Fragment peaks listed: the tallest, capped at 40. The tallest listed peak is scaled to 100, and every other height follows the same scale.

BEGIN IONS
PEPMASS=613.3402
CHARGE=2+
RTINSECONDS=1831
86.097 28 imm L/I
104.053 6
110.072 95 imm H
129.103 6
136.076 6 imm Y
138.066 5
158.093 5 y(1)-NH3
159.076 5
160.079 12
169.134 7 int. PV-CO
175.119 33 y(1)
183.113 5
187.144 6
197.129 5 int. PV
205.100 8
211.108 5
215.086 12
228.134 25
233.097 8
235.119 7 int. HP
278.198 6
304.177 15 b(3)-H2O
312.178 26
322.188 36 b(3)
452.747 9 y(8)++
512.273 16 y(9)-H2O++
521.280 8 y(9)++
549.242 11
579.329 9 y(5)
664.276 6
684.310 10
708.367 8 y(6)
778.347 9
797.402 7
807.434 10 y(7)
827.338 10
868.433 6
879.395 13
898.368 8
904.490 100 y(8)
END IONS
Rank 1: LAHPVEAYGIR - 0.99
PTMs: none
Monoisotopic mass: 1224.6615 Da
Mass error: +3.5 ppm
Order taken from the database: L1-A2, A7-I10

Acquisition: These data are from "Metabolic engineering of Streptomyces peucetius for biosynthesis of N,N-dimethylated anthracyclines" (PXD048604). The sample derives from Streptomyces peucetius subsp. caesius. Protein cleavage by trypsin. Instrument: Q Exactive HF, HCD.